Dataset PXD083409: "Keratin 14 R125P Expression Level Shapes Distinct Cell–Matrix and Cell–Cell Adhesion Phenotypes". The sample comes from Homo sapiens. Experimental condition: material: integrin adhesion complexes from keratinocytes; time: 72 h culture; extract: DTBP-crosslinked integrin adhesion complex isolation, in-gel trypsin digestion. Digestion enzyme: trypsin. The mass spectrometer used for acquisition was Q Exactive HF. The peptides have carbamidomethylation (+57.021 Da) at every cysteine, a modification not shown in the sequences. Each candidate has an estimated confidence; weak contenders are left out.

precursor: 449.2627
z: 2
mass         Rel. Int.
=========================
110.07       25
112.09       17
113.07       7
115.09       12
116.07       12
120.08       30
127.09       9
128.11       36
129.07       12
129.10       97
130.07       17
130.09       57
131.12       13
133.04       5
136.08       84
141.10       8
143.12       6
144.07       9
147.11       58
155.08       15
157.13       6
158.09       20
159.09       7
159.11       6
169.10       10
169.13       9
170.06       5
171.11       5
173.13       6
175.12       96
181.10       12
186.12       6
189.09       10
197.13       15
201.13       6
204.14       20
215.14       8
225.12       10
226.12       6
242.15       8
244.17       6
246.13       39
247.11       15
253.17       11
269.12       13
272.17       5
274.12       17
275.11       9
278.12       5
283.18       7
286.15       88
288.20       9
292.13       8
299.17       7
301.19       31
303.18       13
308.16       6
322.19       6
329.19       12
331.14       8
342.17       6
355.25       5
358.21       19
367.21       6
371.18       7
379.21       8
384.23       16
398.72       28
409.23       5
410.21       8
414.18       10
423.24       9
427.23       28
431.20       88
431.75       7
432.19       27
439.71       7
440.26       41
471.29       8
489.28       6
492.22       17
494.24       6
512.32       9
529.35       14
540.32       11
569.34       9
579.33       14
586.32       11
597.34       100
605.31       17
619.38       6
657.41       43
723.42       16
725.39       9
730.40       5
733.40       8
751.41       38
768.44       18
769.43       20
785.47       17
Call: [+42.0106]-LRDLGPGK [probable, 85%]; alternatively something else [unlikely, 15%]
Chemical formula: C39H68N12O12
Theoretical neutral mass: 896.5080 Da
Matched intensity: 34%
Cleavages seen: 6 of 7
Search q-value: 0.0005
Taxon: Homo sapiens
What each peak is:
* 112.09 = imm. R-17
* 128.11 = a1
* 129.10 = y1-18
* 130.09 = y1-17
* 147.11 = y1
* 186.12 = y2-18
* 204.14 = y2
* 283.18 = y3-18
* 299.17 = b5^2
* 301.19 = y3
* 358.21 = y4
* 367.21 = b7-18^2
* 409.23 = b3-18
* 410.21 = b3-17
* 427.23 = b3
* 471.29 = y5
* 512.32 = a4
* 540.32 = b4
* 569.34 = a5
* 579.33 = b5-18
* 586.32 = y6
* 597.34 = b5
* 723.42 = a7
* 725.39 = y7-17
* 733.40 = b7-18
* 751.41 = b7